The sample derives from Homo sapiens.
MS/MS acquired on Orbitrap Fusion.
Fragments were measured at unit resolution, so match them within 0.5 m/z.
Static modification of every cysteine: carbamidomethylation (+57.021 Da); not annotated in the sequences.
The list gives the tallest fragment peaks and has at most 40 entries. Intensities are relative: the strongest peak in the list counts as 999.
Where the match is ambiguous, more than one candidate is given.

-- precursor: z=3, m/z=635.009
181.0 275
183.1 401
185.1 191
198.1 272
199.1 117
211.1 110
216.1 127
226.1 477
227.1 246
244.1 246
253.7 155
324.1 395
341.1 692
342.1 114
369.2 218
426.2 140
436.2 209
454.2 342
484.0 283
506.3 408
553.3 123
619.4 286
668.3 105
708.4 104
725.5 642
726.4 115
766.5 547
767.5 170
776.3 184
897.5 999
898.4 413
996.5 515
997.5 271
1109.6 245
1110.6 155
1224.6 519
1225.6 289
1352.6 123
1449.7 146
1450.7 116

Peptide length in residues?
Number of residues: 16.

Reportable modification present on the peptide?
Yes, record a heavy SILAC label on R16.

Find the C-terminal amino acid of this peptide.
Arginine (R).

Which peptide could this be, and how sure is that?
* QDPLPQDLVMFLHALR[Label:13C(6)15N(4)] 99%

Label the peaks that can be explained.
185.1 y1, 216.1 a2, 226.1 b2-H2O, 244.1 b2, 253.7 y4^2+, 324.1 b3-NH3, 341.1 b3, 369.2 y3, 426.2 a4, 436.2 b4-H2O, 454.2 b4 or b8^2+, 484.0 y12^3+, 506.3 y4, 619.4 y5, 668.3 y11-NH3^2+ or y11-H2O^2+, 725.5 y12^2+, 766.5 y6, 767.5 y6 13C, 776.3 b7-H2O, 897.5 y7, 898.4 y7 13C, 996.5 y8, 997.5 y8 13C, 1109.6 y9, 1110.6 y9 13C, 1224.6 y10, 1225.6 y10 13C, 1352.6 y11, 1449.7 y12, 1450.7 y12 13C

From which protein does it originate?
Pseudouridylate synthase RPUSD2 (RPUSD2, Q8IZ73), residues 507 to 522.

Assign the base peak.
m/z 897.5, ion y7, the last 7 residues (MFLHALR), charge 1+.